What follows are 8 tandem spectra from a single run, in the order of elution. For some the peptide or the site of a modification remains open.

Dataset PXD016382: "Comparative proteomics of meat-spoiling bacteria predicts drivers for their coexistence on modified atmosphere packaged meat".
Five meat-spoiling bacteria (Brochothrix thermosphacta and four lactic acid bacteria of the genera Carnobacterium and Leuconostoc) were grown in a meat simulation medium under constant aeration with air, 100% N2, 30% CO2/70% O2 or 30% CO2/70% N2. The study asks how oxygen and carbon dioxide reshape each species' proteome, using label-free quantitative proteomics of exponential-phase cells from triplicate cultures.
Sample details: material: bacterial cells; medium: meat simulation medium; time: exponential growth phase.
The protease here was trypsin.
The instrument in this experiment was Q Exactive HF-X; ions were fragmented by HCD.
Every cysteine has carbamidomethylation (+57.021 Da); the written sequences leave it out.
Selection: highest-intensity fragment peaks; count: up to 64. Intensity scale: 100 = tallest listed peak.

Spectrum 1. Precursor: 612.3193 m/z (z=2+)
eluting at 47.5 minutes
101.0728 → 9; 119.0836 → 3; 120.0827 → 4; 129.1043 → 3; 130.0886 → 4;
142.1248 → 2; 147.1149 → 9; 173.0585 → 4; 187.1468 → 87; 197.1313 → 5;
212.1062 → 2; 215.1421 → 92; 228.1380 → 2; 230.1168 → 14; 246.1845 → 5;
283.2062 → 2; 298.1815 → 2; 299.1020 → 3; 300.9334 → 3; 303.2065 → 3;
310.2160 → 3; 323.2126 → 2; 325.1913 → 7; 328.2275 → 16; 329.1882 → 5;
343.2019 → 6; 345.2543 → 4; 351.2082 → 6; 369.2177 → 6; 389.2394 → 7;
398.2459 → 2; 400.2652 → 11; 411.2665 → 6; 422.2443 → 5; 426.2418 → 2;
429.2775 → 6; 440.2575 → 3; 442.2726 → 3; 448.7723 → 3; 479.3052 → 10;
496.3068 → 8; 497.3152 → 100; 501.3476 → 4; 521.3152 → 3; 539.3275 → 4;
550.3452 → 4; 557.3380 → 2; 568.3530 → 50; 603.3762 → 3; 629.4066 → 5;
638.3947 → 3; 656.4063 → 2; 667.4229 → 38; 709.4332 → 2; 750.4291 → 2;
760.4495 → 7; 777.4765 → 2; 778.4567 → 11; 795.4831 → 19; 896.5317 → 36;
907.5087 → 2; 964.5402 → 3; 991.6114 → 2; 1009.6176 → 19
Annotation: 147.1149 = y1, 246.1845 = y2, 345.2543 = y3, 501.3476 = y5, 629.4066 = y6, 760.4495 = y7, 964.5402 = y9, 173.0585 = b2, 129.1043 = y1-18, 130.0886 = y1-17, 328.2275 = y3-17, 299.1020 = b4-18, 101.0728 = Imm-Q, 120.0827 = Imm-F
Candidate sequences:
* DGSGFMQGVVVK, 90%
Mods: none
Likely also present: TLLTQVAPPGVK [z=2] - 215.1421 = b2, 303.2065 = y3, 429.2775 = b4, 497.3152 = y5, 557.3380 = b5, 568.3530 = y6, 656.4063 = b6, 667.4229 = y7, 795.4831 = y8, 896.5317 = y9, 1009.6176 = y10

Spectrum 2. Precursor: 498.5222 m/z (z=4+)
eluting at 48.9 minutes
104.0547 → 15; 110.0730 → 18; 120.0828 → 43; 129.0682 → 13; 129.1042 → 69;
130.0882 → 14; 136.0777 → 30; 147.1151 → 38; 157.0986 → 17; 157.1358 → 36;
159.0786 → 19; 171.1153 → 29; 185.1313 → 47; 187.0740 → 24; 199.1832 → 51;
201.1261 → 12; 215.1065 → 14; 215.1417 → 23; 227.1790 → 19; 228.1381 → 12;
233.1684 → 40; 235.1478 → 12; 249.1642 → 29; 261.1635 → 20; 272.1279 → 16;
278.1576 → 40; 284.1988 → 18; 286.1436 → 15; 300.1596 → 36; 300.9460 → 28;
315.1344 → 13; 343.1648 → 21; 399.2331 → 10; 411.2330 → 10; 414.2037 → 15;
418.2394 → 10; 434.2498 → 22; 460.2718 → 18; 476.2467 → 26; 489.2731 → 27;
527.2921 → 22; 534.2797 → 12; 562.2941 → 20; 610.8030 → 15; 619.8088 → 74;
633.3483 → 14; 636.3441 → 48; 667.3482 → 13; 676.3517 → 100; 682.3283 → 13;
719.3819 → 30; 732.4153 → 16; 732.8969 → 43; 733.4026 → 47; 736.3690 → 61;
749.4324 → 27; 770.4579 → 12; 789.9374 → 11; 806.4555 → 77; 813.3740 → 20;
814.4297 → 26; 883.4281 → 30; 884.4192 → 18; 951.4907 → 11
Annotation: 147.1151 = y1, 278.1576 = y2, 434.2498 = y4, 814.4297 = y8, 951.4907 = y9, 476.2467 = y9^2, 562.2941 = y11^2, 619.8088 = y12^2, 676.3517 = y13^2, 732.8969 = y14^2, 129.0682 = b2, 228.1381 = b3, 343.1648 = b4, 414.2037 = b5, 527.2921 = b6, 129.1042 = y1-18, 130.0882 = y1-17, 610.8030 = y12-18^2, 667.3482 = y13-18^2, 272.1279 = GVD internal, 286.1436 = VDA internal, 300.1596 = DAL internal, 104.0547 = Imm-M, 110.0730 = Imm-H, 733.4026 = y14^2 M+1
Candidate sequences:
* AGVDALIIDTAHGHSVGVMK, 99%
Mods: none

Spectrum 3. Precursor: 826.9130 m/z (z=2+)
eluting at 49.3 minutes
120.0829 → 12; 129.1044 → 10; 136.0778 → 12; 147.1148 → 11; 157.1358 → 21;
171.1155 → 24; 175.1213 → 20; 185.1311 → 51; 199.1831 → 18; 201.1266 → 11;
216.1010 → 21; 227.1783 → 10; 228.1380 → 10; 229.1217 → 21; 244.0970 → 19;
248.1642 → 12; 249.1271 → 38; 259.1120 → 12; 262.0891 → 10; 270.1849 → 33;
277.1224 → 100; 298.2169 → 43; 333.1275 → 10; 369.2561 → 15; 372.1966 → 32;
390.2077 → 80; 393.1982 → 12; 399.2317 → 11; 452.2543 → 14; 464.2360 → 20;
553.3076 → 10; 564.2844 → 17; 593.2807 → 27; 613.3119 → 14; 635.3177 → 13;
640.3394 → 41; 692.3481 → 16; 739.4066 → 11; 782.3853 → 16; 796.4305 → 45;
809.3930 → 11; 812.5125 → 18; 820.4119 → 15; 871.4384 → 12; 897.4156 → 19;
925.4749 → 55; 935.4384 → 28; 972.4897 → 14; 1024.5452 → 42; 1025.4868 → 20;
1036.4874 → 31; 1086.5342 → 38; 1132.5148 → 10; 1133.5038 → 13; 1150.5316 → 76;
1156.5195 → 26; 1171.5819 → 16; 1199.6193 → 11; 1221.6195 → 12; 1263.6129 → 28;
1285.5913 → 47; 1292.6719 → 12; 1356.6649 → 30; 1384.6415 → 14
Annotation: 175.1213 = y1, 393.1982 = y3, 464.2360 = y4, 593.2807 = y5, 692.3481 = y6, 820.4119 = y7, 935.4384 = y8, 1036.4874 = y9, 1150.5316 = y10, 1263.6129 = y11, 277.1224 = b2, 390.2077 = b3, 871.4384 = y8-64, 972.4897 = y9-64, 1086.5342 = y10-64, 1132.5148 = y10-18, 1133.5038 = y10-17, 1199.6193 = y11-64, 259.1120 = b2-18, 372.1966 = b3-18, 1171.5819 = b10-18, 249.1271 = a2, 120.0829 = Imm-F
Candidate sequences:
* EFLINTDQVEAAM(+15.99)R, 99%
Mods: oxidation on M13
Likely also present: ALIANM(+15.99)VEGVSTGFTK [z=2] - 147.1148 = y1, 185.1311 = b2, 248.1642 = y2, 298.2169 = b3, 369.2561 = b4, 452.2543 = y4, 553.3076 = y5, 640.3394 = y6, 739.4066 = y7, 796.4305 = y8, 925.4749 = y9, 1024.5452 = y10, 1356.6649 = y13

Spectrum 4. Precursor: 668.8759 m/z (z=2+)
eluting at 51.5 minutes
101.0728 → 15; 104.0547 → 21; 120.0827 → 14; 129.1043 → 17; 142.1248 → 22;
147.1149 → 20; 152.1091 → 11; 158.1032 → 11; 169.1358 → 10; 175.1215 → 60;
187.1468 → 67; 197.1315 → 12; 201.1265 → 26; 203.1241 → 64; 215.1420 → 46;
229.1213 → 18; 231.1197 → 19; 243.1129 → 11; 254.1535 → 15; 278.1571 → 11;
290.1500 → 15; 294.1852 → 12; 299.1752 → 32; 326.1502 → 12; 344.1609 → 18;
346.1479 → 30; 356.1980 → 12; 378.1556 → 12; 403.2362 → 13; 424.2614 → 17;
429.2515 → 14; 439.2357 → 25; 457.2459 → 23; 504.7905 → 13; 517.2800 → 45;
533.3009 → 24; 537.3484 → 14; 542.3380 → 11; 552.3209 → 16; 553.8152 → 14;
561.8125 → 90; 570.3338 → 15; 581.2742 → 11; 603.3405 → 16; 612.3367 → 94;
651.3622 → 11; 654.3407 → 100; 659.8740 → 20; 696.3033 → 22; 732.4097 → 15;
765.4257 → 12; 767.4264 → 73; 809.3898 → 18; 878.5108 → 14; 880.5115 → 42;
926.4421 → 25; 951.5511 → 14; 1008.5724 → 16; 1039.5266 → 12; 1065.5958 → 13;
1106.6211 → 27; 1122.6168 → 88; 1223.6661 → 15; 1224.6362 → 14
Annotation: 147.1149 = y1, 294.1852 = y2, 765.4257 = y6, 878.5108 = y7, 1106.6211 = y9, 553.8152 = y9^2, 231.1197 = b2, 346.1479 = b3, 129.1043 = y1-18, 203.1241 = a2, 104.0547 = Imm-M, 120.0827 = Imm-F
Candidate sequences:
* MVDLLDKEVFK, 99%
Mods: none

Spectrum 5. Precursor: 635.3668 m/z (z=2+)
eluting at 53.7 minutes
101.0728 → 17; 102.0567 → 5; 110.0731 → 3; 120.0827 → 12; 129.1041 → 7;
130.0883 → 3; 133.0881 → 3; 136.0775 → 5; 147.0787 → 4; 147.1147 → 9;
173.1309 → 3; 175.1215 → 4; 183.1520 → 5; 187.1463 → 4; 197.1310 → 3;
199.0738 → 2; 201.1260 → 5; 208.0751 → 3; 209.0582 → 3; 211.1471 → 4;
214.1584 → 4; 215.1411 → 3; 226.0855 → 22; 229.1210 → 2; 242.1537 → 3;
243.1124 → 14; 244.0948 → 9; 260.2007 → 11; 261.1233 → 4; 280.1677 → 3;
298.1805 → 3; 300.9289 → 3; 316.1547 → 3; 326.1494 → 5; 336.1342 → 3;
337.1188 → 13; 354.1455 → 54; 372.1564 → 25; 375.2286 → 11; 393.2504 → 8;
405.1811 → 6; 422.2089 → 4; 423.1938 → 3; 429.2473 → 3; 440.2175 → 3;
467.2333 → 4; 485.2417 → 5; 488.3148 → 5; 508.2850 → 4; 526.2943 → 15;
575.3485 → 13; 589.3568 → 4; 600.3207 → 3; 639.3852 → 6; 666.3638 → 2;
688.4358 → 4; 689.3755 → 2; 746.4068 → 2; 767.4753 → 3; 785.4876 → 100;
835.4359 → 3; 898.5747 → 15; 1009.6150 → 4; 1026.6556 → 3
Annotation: 147.1147 = y1, 260.2007 = y2, 375.2286 = y3, 488.3148 = y4, 575.3485 = y5, 688.4358 = y6, 785.4876 = y7, 393.2504 = y7^2, 898.5747 = y8, 244.0948 = b2, 372.1564 = b3, 485.2417 = b4, 129.1041 = y1-18, 130.0883 = y1-17, 767.4753 = y7-18, 1009.6150 = y9-17, 226.0855 = b2-18, 354.1455 = b3-18, 467.2333 = b4-18, 102.0567 = a1, 173.1309 = LS-28 internal, 183.1520 = LP-28 internal, 201.1260 = LS internal, 211.1471 = LP internal, 214.1584 = QL-28 internal, 229.1210 = ID internal, 242.1537 = QL internal, 243.1124 = NQ internal, 280.1677 = PLS-18 internal, 298.1805 = PLS internal, 316.1547 = SID internal, 526.2943 = PLSID internal, 101.0728 = Imm-Q
Candidate sequences:
* ENQLPLSIDLK, 99%
Mods: none

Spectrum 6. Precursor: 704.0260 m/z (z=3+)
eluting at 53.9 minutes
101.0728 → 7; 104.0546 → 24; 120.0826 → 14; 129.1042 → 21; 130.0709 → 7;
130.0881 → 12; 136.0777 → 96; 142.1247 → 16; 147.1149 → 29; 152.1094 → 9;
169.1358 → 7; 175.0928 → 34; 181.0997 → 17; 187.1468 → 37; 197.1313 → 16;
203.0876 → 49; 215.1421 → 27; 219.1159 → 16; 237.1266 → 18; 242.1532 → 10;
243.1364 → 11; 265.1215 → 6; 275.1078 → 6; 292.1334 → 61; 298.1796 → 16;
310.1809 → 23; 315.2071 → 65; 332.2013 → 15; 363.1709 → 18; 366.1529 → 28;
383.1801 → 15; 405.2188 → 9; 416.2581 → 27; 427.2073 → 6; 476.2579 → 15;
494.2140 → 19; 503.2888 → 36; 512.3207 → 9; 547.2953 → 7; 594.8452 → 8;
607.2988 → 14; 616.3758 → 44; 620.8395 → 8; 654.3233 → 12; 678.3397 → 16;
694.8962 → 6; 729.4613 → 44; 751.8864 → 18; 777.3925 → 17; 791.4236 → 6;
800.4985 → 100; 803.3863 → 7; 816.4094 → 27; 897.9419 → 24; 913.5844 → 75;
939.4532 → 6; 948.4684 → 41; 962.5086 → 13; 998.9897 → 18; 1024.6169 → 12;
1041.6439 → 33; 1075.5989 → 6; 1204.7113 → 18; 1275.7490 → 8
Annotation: 147.1149 = y1, 310.1809 = y2, 803.3863 = y6, 620.8395 = y10^2, 751.8864 = y12^2, 816.4094 = y13^2, 897.9419 = y14^2, 948.4684 = y15^2, 998.9897 = y16^2, 215.1421 = b2, 129.1042 = y1-18, 130.0881 = y1-17, 939.4532 = y15-18^2, 197.1313 = b2-18, 298.1796 = b3-18, 187.1468 = a2, 332.2013 = AIF internal, 363.1709 = FNT internal, 476.2579 = IFNT internal, 494.2140 = FNTM internal, 104.0546 = Imm-M, 120.0826 = Imm-F, 136.0777 = Imm-Y
Candidate sequences:
* LTTYEFDRPAIFNTMYK, 99%
Mods: none

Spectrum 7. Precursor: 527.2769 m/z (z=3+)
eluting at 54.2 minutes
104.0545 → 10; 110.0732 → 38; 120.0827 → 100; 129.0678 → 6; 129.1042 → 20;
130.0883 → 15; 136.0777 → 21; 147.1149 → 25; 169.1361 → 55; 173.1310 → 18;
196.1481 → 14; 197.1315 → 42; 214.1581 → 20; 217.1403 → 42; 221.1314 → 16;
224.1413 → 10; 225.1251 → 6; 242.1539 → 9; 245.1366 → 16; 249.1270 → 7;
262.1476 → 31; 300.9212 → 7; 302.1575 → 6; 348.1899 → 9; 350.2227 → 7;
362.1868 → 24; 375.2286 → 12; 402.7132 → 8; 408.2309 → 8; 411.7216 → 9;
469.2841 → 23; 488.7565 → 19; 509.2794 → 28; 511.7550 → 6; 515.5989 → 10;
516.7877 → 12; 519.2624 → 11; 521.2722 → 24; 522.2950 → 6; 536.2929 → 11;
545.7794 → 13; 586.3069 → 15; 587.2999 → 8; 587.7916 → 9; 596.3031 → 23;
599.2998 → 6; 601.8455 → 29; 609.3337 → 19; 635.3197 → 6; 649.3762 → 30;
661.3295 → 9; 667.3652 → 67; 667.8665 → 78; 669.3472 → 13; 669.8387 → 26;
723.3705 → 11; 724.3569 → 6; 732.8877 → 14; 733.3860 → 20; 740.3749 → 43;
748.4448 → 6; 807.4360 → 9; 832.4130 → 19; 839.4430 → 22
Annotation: 147.1149 = y1, 375.2286 = y3, 522.2950 = y4, 609.3337 = y5, 740.3749 = y6, 839.4430 = y7, 488.7565 = y8^2, 545.7794 = y9^2, 596.3031 = y10^2, 669.8387 = y11^2, 242.1539 = b2, 129.1042 = y1-18, 130.0883 = y1-17, 587.2999 = y10-18^2, 587.7916 = y10-17^2, 661.3295 = y11-17^2, 224.1413 = b2-18, 225.1251 = b2-17, 586.3069 = b5-18, 723.3705 = b6-18, 724.3569 = b6-17, 362.1868 = b6-18^2, 411.7216 = b7-18^2, 214.1581 = a2, 521.2722 = prec-18^3, 221.1314 = FT-28 internal, 249.1270 = FT internal, 104.0545 = Imm-M, 110.0732 = Imm-H, 120.0827 = Imm-F
Candidate sequences:
* QLFTNHVMSFLDK, 99%
Mods: none

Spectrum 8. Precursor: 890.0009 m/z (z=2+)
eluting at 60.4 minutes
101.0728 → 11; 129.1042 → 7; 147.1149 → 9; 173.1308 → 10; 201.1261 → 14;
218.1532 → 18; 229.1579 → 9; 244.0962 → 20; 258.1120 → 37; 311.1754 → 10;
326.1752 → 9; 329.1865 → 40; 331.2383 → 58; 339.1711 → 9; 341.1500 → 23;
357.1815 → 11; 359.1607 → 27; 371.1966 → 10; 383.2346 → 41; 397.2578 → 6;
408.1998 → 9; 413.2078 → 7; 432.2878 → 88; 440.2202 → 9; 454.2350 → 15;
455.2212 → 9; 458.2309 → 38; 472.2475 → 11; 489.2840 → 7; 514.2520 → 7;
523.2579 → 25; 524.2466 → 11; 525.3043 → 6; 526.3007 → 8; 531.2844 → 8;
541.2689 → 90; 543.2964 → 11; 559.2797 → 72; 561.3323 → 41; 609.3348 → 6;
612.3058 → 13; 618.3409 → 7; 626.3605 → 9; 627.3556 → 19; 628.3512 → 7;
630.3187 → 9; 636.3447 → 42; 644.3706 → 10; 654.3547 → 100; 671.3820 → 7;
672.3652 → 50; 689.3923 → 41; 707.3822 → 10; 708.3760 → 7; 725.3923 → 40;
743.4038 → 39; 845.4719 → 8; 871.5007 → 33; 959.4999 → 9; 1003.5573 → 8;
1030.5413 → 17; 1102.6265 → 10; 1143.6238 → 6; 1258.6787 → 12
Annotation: 147.1149 = y1, 1003.5573 = y9, 1102.6265 = y10, 408.1998 = b3, 129.1042 = y1-18, 101.0728 = Imm-Q
Candidate sequences:
* LFM(+15.99)LGVVATINQSLEK, 70%